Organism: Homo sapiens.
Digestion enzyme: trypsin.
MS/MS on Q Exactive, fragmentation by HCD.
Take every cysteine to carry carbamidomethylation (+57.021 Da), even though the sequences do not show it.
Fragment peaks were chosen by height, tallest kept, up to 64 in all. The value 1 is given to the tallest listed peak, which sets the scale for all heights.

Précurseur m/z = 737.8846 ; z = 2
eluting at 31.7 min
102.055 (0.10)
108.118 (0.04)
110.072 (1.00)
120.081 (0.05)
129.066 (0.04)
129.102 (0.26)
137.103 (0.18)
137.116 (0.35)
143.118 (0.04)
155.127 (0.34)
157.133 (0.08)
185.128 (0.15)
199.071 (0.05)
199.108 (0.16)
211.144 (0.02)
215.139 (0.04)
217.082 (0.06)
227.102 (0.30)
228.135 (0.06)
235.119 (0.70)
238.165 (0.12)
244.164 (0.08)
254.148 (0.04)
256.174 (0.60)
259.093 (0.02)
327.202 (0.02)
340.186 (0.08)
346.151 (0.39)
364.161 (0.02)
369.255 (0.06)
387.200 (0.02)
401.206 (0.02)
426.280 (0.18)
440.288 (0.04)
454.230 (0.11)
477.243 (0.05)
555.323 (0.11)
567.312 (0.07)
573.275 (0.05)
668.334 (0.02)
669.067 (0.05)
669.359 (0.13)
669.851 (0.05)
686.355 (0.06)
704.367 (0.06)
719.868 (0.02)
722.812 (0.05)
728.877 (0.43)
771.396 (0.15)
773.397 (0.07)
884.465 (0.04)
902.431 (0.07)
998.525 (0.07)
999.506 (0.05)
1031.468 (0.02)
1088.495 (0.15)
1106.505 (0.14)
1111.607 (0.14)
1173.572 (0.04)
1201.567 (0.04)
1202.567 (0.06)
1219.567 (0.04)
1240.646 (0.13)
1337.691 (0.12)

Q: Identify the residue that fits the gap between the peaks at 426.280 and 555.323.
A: The distance between the peaks is 129.043, which fits the residue mass of glutamate (E), 129.043.

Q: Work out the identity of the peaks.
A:
mz,ion
155.127,y1 +K[Label:13C(6)15N(2)]
256.174,y2 +T
369.255,y3 +I
426.280,y4 +G
555.323,y5 +E
771.396,y7 +SE
998.525,y9 +NI
1111.607,y10 +L
1240.646,y11 +E
1337.691,y12 +P
669.359,y12^2+
235.119,b2 +HP
364.161,b3 +E
477.243,b4 +L
704.367,b6 +NI
1106.505,b10
137.116,y1-H2O
238.165,y2-H2O
346.151,b3-H2O
573.275,b5-H2O
686.355,b6-H2O
773.397,b7-H2O
387.200,b7-H2O^2+
902.431,b8-H2O
1031.468,b9-H2O
1088.495,b10-H2O
1201.567,b11-H2O
1202.567,b11-NH3
728.877,precursor-H2O^2+
199.071,int SE-H2O
199.108,int PE-CO
215.139,int IT
217.082,int SE
227.102,int PE
228.135,int LN
259.093,int EE
340.186,int PEL
454.230,int PELN
567.312,int PELNI
102.055,Imm-E
110.072,Imm-H

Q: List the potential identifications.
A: {"HPELNISEEGITK[Label:13C(6)15N(2)]": "99%"}

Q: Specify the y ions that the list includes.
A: y1, y2, y3, y4, y5, y7, y9, y10, y11 and y12.

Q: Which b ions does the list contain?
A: b2, b3, b4, b6 and b10.

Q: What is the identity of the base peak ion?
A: The identity of the m/z 110.072 peak is Imm-H: the immonium ion of histidine.

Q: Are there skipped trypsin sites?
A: Count: 0.